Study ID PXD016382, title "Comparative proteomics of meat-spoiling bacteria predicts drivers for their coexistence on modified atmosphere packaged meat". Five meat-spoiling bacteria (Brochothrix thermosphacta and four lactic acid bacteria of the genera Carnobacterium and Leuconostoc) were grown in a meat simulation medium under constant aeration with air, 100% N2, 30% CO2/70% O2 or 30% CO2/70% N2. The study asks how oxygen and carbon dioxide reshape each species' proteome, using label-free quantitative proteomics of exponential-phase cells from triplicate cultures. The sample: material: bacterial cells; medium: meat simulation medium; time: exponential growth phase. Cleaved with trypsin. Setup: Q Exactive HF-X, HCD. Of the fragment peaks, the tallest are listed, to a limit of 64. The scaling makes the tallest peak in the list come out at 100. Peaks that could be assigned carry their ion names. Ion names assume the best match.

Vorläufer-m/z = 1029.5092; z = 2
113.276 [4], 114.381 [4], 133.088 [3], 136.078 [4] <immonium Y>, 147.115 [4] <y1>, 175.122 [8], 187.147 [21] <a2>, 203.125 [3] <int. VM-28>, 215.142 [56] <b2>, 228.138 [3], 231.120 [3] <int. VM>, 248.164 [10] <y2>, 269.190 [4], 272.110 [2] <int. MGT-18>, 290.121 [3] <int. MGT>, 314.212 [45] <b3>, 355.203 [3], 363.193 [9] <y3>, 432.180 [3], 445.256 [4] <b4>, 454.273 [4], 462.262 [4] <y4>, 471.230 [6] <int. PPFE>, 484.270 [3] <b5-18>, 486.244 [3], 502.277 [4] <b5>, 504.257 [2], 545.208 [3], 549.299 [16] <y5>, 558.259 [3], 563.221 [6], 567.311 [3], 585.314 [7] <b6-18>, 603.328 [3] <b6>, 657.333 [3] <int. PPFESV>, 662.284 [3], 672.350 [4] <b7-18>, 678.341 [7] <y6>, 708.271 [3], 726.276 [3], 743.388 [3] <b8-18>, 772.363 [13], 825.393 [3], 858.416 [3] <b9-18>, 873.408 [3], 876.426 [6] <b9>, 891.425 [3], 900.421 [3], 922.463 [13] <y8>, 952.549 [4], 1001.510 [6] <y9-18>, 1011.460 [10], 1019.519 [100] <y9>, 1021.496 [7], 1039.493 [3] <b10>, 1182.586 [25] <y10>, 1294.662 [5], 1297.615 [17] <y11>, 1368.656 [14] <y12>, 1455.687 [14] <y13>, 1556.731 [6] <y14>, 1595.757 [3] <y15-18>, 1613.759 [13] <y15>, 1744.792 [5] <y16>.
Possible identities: {"TLVMGTSADYPPFESVDTK": "99%"}
PTMs: none | Chemical formula: C91H140N20O32S | Bond coverage: 16 of 18 | Precursor neutral mass: 2057.004 Da | Order taken from the database: T1-L2, P12-F13